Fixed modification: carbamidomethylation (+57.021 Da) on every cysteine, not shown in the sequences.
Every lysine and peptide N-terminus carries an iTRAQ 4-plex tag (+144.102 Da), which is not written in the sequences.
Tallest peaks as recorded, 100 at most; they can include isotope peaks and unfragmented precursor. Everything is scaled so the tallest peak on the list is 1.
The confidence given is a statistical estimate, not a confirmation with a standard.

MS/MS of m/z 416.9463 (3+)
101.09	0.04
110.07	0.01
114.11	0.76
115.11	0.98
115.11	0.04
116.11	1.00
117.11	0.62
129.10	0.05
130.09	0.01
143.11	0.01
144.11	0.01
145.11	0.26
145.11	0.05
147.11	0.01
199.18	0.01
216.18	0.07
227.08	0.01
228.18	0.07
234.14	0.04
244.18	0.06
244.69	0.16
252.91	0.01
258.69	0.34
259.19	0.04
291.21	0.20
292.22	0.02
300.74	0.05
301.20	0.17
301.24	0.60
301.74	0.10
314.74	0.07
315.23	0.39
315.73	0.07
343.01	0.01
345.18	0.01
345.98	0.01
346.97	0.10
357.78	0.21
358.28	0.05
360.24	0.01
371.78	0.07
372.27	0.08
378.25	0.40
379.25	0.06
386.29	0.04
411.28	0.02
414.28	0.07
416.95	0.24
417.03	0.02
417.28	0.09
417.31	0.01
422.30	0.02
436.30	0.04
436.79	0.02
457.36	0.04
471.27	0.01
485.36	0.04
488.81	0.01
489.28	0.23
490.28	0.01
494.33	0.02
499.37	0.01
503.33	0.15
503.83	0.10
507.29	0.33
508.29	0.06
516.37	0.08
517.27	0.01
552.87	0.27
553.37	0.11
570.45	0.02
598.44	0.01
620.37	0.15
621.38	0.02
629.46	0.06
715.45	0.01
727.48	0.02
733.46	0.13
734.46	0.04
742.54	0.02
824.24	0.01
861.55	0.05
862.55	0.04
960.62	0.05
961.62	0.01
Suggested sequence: VKLIESK
Match probability: 0.99
Mass error: -0.6 ppm
Intensity explained: 72%
Backbone bonds with an ion: 6 of 6
Measured neutral mass: 1247.817 Da
Peak labels:
tag reporter: 114.11
tag reporter: 115.11
tag reporter: 115.11
tag reporter: 116.11
tag reporter: 117.11
tag ion: 145.11
a1: 216.18
b1: 244.18
b2 2+: 258.69
b2 2+ isotope: 259.19
y1: 291.21
y1 isotope: 292.22
b3 2+: 315.23
b3 2+ isotope: 315.73
y2-H2O: 360.24
b4 2+: 371.78
y2: 378.25
y2 isotope: 379.25
internal KL: 386.29
prec 3+: 416.95
prec 3+ isotope: 417.28
b5 2+: 436.30
b5 2+ isotope: 436.79
y3-H2O: 489.28
y3-H2O isotope: 490.28
y6-H2O 2+: 494.33
internal KLI: 499.37
y6 2+: 503.33
y6 2+ isotope: 503.83
y3: 507.29
y3 isotope: 508.29
b2: 516.37
y4: 620.37
y4 isotope: 621.38
b3: 629.46
y5-H2O: 715.45
y5: 733.46
y5 isotope: 734.46
b4: 742.54

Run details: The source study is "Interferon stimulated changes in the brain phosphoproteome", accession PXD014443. This sample is of Mus musculus origin. Recorded for this sample: material: primary astrocytes; extract: singly phosphorylated peptides; fraction: 2. The proteins had been digested by trypsin. Mass spectrometer: Q Exactive.